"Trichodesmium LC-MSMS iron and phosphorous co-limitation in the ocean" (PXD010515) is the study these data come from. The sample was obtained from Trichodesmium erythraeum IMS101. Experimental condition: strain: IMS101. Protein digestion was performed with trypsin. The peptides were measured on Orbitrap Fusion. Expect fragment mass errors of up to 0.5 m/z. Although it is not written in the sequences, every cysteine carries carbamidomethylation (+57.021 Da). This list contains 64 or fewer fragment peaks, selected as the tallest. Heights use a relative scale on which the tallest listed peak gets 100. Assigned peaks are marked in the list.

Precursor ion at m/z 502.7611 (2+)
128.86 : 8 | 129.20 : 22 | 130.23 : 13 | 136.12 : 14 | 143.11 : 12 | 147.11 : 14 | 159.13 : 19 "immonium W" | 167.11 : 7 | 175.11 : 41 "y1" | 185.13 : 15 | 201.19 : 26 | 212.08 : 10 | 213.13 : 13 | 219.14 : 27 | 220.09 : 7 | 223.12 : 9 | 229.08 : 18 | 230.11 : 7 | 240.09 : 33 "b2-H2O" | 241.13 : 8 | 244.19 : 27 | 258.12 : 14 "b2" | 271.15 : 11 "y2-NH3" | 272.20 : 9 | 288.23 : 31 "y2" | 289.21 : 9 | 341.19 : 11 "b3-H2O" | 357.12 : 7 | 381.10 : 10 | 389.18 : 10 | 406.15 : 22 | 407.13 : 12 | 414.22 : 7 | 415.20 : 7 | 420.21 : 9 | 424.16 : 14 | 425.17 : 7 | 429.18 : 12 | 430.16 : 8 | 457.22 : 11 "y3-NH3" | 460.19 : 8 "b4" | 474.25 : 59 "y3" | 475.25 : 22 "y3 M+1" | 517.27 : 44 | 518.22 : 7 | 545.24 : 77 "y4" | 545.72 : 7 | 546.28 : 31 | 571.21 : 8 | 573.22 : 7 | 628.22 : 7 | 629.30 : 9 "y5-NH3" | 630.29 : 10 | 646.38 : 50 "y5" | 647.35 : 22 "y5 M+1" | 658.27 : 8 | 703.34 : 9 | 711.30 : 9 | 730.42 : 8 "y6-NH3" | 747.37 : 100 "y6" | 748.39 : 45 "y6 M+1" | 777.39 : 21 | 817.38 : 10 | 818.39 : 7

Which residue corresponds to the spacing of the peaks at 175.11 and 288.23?
With a residue mass of 113.08, leucine or isoleucine (L/I) matches the gap of 113.12.

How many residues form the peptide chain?
8 residues long.

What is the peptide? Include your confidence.
* EQTTAWLR (prob. 99%)

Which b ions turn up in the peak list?
b2 and b4.

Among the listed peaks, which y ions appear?
y1, y2, y3, y4, y5 and y6.

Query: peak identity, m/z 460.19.
m/z 460.19 is b4: the first 4 residues (EQTT), charge 1+.